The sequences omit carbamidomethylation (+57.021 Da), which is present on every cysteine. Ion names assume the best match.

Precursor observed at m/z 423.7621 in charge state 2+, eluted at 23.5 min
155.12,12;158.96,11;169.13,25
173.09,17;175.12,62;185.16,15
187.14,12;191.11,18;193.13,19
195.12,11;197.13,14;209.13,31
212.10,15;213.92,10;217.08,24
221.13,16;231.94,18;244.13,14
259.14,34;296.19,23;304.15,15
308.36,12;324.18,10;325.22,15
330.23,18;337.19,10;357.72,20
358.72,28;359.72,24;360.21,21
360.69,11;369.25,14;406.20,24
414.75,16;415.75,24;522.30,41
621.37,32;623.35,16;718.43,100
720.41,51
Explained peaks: {"y1": 175.12, "b2-NH3": 209.13, "y2-NH3": 259.14, "internal PVV": 296.19, "b3": 325.22, "y6++": 359.72, "y3-NH3": 406.20, "p-H2O++": 414.75, "y4": 522.30, "y5": 621.37, "y6": 718.43}
Proposed peptide: KPVVFTR (fairly high, 90%)
Mods: none
Molecular formula: C40H67N11O9
Explained intensity: 45%
Bond coverage: 4 of 6
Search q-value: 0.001

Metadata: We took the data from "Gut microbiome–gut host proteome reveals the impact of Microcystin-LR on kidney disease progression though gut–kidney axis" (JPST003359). Cleavage enzyme: trypsin.